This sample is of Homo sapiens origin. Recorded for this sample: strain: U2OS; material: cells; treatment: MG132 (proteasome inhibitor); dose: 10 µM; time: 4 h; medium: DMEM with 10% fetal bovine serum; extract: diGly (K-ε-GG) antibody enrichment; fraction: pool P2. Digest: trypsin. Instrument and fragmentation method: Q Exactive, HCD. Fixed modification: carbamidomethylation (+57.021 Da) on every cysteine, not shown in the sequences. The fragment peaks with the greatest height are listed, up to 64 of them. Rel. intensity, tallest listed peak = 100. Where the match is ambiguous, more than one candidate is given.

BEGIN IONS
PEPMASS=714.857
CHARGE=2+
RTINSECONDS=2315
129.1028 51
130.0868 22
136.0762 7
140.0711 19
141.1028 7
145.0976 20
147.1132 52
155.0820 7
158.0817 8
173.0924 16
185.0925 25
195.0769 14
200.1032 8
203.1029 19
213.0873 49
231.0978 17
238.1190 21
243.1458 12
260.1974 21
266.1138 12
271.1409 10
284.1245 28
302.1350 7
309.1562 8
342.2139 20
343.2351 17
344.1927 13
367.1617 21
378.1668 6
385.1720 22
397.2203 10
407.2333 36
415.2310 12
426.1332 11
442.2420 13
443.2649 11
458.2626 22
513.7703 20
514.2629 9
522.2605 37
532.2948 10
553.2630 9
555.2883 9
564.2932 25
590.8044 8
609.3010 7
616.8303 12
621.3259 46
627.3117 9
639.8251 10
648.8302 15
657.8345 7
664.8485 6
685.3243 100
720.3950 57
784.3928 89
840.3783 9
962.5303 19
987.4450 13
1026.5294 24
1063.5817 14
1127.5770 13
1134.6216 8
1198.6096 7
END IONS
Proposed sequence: ETATK(gg)VYDM(ox)LK
ID confidence: 99%
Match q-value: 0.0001; Protein: Serine-protein kinase ATM (ATM, Q13315); Protein's organism: Homo sapiens
Assignments: y1-H2O+ = 129.10, y1-NH3+ = 130.09, imm Y = 136.08, int(TA-CO) = 145.10, y1+ = 147.11, int(TA-H2O) = 155.08, int(TA) = 173.09, a2+ = 203.10, b2-H2O+ = 213.09, b2+ = 231.10, y2+ = 260.20, b3-H2O+ = 284.12, b3+ = 302.14, int(K(gg)V) = 342.21, y3-CH4SO+ = 343.24, int(TK(gg)) = 344.19, int(VYD) = 378.17, b4-H2O+ = 385.17, int(ATK(gg)-H2O) = 397.22, y3+ = 407.23, int(ATK(gg)) = 415.23, int(YDM(ox)) = 426.13, int(TK(gg)V) = 443.26, y4-CH4SO+ = 458.26, y7++ = 513.77, y4+ = 522.26, y8-CH4SO++ = 532.29, y8-H2O++ = 555.29, y8++ = 564.29, y9-H2O++ = 590.80, y5-CH4SO+ = 621.33, b5-H2O+ = 627.31, y5+ = 685.32, y6-CH4SO+ = 720.40, y6+ = 784.39, y7-CH4SO+ = 962.53, y7+ = 1026.53, y8-CH4SO+ = 1063.58, y8+ = 1127.58, y9-CH4SO+ = 1134.62, y9+ = 1198.61